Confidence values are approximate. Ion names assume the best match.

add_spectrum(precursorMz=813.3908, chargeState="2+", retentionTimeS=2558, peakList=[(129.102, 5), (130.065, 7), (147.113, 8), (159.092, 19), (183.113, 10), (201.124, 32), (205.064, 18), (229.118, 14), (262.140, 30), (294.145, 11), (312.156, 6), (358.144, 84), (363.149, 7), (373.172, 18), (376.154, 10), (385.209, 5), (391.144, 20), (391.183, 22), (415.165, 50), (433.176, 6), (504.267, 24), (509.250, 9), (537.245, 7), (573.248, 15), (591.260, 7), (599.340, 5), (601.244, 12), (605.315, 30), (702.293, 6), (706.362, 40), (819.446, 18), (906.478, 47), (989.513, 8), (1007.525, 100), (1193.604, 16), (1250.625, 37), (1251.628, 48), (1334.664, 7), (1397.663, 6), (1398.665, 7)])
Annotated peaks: 1007.525 = y9, 358.144 = b3-H2O, 415.165 = b4-H2O, 1251.628 = y11 13C, 906.478 = y8, 706.362 = y6, 1250.625 = y11, 201.124 = a2, 262.140 = y2, 605.315 = y5, 504.267 = y4, 391.183 = y3, 391.144 = internal-M[Oxidation]GW, 159.092 = imm W, 819.446 = y7, 205.064 = internal-M[Oxidation]G, 373.172 = y3-H2O, 1193.604 = y10, 229.118 = b2, 601.244 = b5-H2O, 376.154 = b3, 147.113 = y1, 989.513 = y9-H2O, 1398.665 = y12 13C, 1397.663 = y12, 702.293 = b6-H2O, 312.156 = b3-CH4SO, 433.176 = b4, 129.102 = y1-H2O
First choice: EVM[Oxidation]GWTSLTTLEDK (50%); alternatively EVM[Oxidation]GWTSLTTIEDK (50%)

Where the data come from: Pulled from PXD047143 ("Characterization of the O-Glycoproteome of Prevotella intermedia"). Species sampled: Prevotella intermedia ATCC 25611 = DSM 20706. Sample conditions: strain: ATCC 25611. Protein digestion was performed with trypsin. The mass spectrometer used for acquisition was Orbitrap Fusion Lumos.